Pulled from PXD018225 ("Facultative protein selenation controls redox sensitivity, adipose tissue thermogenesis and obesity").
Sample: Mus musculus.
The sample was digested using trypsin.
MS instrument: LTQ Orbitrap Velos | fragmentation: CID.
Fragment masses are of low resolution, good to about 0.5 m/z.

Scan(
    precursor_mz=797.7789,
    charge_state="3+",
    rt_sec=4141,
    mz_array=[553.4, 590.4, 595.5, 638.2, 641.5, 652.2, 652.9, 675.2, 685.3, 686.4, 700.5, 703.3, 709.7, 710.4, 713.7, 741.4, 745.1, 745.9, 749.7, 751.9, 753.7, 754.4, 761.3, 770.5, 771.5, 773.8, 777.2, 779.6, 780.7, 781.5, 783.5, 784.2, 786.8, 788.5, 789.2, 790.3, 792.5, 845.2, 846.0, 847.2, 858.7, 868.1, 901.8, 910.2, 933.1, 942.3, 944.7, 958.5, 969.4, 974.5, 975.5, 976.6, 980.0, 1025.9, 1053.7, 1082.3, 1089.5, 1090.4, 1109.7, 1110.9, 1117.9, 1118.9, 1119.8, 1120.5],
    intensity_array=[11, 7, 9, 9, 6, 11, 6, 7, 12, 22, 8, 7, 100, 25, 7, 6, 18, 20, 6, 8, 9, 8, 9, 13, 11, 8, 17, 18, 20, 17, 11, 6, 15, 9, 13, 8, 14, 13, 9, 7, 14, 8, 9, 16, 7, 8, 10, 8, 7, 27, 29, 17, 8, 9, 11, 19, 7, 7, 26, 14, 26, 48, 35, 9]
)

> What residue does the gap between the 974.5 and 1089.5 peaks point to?
The distance between the peaks is 115.0, which fits the residue mass of aspartate (D), 115.0.

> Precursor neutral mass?
Take the m/z, subtract 1.00728, multiply what remains by 3, and you get 2390.315 Da.

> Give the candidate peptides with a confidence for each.
[TMT6plex]-GSAEEEK[TMT6plex]IDAILSSSQIR (prob. 98%)

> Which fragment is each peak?
590.4,y5
974.5,y9
1089.5,y10
780.7,y12++
845.2,y13++
703.3,b5
595.5,b7++
652.2,b8++
709.7,b9++
745.1,b10++
901.8,b13++
685.3,b5-H2O

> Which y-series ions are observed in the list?
y5, y9, y10, y12 and y13.

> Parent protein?
Spermatogenesis-defective protein 39 homolog (Vipas39, Q8BGQ1), residues 471 to 488.

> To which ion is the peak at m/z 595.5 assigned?
The peak at m/z 595.5 is b7++: the first 7 residues (GSAEEEK), charge 2+.